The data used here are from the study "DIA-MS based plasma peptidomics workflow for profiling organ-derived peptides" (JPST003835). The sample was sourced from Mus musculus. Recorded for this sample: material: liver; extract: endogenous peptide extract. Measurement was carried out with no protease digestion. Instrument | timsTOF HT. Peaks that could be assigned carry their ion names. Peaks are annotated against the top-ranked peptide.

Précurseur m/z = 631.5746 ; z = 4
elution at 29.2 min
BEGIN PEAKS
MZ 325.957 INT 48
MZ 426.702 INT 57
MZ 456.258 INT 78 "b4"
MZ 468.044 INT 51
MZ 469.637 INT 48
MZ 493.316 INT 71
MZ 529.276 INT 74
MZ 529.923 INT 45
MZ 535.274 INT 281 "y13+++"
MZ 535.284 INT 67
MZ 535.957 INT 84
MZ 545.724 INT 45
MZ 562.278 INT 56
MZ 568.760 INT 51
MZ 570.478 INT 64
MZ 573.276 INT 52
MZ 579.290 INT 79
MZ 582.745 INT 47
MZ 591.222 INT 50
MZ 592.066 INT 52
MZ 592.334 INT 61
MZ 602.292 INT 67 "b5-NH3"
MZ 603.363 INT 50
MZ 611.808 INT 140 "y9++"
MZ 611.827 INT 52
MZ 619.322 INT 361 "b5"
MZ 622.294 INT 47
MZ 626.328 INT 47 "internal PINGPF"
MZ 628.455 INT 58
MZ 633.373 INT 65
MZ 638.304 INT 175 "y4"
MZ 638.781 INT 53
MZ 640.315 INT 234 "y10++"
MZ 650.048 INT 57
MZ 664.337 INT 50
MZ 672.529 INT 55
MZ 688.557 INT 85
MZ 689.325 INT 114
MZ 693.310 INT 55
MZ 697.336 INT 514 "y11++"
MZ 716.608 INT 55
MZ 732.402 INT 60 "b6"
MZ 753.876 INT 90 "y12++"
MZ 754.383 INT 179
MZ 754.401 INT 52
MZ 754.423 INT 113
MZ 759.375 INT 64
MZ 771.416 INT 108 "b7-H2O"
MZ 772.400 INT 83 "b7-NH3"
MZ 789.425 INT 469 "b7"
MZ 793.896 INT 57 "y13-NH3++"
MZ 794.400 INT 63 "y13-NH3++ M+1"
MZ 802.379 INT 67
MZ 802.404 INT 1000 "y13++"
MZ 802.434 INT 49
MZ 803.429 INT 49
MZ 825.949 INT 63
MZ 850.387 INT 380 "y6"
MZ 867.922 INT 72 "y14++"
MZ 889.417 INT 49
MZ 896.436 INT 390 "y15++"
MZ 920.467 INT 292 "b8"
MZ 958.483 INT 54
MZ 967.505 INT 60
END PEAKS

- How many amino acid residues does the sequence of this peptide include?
  Length: 21 residues.

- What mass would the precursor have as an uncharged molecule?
  Evaluating 4 × (m/z − 1.00728) gives 2522.269 Da.

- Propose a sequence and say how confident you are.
  KQAQYLGMPINGPFKPDHYRY (firm)

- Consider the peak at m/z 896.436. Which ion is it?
  The identity of the m/z 896.436 peak is y15++: the last 15 residues (GMPINGPFKPDHYRY), charge 2+.

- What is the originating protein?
  Adenosylhomocysteinase (Ahcy, P50247), residues 412 to 432 (other genes whose proteins hold it: 2).

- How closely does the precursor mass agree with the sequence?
  Calculated m/z: 631.5705; error: +6.5 ppm.

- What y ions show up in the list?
  y4, y6, y9, y10, y11, y12, y13, y14 and y15.